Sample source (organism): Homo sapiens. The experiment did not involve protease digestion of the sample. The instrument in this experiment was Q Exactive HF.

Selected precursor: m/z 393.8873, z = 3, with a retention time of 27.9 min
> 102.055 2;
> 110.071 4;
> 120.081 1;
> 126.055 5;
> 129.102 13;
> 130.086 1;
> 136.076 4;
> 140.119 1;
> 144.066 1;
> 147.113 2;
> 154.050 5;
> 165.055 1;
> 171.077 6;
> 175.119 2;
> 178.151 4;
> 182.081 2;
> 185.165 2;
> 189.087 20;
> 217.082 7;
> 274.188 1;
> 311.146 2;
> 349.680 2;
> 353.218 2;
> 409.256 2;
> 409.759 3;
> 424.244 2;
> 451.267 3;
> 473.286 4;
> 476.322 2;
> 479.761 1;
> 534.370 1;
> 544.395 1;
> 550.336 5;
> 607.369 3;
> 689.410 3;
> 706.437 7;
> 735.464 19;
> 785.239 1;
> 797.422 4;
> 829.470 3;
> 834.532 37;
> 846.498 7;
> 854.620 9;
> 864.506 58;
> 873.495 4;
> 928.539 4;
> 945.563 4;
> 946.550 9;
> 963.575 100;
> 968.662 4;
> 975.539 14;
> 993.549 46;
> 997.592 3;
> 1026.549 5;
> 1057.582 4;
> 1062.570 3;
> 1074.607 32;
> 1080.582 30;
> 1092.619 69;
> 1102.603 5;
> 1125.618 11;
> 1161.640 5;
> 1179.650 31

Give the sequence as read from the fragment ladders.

The neutral mass is 1178.640 Da for the 3+ precursor at m/z 393.8873.

y ions, from the C-terminus, starting at water plus a proton (19.018):
y2 274.188: +255.170 = perhaps R + V (order unknown)
y4 550.336: +276.148 = perhaps L/I + Y (order unknown)
y5 706.437: +156.101 = R
y6 834.532: +128.095 = K
y7 963.575: +129.043 = E
y8 1092.619: +129.044 = E
Mass difference, last y ion to MH+: 87.03 = S

b ions in order from the N-terminus, measured from a proton (1.007):
b2 217.082: +216.075 = perhaps C + L/I, or D + T, or E + S (order unknown)
b ion 1062.570: +845.488 = a gap that this step does not resolve
Whole peptide (MH+, less water) minus the last b ion: 99.07 = V

The complement of y 274.188 lies 156.10 from b 1062.570: R

What the steps support is SEEKR<276.148>RV; they leave the rest open.

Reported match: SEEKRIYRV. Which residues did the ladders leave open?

IY accounts for the 276.148 gap (calc. 276.147).
The peptide's calculated mass is 1178.641 Da.

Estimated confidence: 0.98
Fragment ions:
- 274.19: y2
- 550.34: y4
- 706.44: y5
- 834.53: y6
- 963.58: y7
- 1092.62: y8
- 217.08: b2
- 1062.57: b8
- 689.41: y5-NH3
- 409.26: y6-NH3++
- 945.56: y7-H2O
- 946.55: y7-NH3
- 473.29: y7-H2O++
- 1074.61: y8-H2O
- 189.09: a2
- 1179.65: parent
- 102.06: immonium E
- 136.08: immonium Y